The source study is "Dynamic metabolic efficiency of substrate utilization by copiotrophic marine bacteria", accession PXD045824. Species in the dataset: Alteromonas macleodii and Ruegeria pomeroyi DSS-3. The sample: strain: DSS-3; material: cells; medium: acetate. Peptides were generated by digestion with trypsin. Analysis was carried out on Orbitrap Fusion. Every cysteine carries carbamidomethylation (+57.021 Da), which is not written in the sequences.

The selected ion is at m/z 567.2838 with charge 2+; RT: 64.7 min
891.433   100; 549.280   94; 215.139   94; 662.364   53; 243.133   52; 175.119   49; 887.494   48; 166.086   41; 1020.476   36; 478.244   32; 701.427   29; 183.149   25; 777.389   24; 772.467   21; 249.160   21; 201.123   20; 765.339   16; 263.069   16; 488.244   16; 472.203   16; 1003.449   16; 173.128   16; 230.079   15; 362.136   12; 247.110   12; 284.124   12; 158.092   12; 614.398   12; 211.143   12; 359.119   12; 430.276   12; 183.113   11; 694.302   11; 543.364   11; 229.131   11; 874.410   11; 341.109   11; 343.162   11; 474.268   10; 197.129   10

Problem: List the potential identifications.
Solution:
1. IENDIATMAR (near certain, 99%)

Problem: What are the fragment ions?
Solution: 175.119 y1 +R, 478.244 y4 +TMA, 549.280 y5 +A, 662.364 y6 +I, 777.389 y7 +D, 891.433 y8 +N, 1020.476 y9 +E, 243.133 b2 +IE, 472.203 b4 +ND, 158.092 y1-NH3, 229.131 y2-NH3, 874.410 y8-NH3, 1003.449 y9-NH3, 215.139 a2, 230.079 int(ND), 341.109 int(END-H2O), 343.162 int(NDI), 359.119 int(END)

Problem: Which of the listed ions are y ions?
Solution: y1, y4, y5, y6, y7, y8 and y9.

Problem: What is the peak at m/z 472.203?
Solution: m/z 472.203: b4, the first 4 residues (IEND), charge 1+.

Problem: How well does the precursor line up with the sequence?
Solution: m/z calculated: 567.2846. Resulting error: -1.4 ppm.

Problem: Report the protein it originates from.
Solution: Bordetella uptake gene family protein (SPO0769, Q5LVD3, Ruegeria pomeroyi), residues 331 to 340.